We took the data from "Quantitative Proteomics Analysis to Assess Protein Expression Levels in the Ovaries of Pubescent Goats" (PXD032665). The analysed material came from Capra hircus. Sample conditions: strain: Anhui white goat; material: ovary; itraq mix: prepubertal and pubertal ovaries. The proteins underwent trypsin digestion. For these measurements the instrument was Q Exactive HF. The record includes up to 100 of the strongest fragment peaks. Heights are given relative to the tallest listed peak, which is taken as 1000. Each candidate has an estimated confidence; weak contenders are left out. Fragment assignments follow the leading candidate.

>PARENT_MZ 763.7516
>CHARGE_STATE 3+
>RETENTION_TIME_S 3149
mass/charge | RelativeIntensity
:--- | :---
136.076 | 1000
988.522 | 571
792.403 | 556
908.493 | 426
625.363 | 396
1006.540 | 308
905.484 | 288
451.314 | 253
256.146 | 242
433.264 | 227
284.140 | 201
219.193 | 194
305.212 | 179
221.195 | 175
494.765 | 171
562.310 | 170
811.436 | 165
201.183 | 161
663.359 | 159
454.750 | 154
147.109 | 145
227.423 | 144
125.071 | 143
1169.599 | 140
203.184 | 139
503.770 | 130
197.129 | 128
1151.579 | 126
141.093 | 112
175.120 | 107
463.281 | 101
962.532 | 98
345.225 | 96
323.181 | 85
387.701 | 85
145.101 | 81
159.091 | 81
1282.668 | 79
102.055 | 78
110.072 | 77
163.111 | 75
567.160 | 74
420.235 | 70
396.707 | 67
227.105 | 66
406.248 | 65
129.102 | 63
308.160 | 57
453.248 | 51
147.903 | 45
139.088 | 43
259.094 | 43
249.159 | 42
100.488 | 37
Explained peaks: imm E (102.06); imm Y (136.08); imm W (159.09); internal-VP (197.13); internal-PW-CO (256.15); internal-PW (284.14); intact tag (305.21); b1 (433.26); y1 (451.31); y4 2+ (454.75); b2 (562.31); y2 (625.36); b3 (663.36); b4 (792.40); y3 (811.44); b5 (905.48); y4 (908.49); b6-H2O (988.52); b6 (1006.54); b7-H2O (1151.58); b7 (1169.60); b8 (1282.67)
Possible peptides:
1) (itraq8)-QETEITYLVPWC(pam)K(itraq8) (prob. 90%)
PTMs: an iTRAQ 8-plex tag on the N-terminus, propionamide on C12 and an iTRAQ 8-plex tag on K13
Monoisotopic mass: 2288.2336 Da
Matched intensity: 66%
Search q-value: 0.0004
Precursor neutral mass: 2288.233 Da
Residues whose order the peaks leave open: none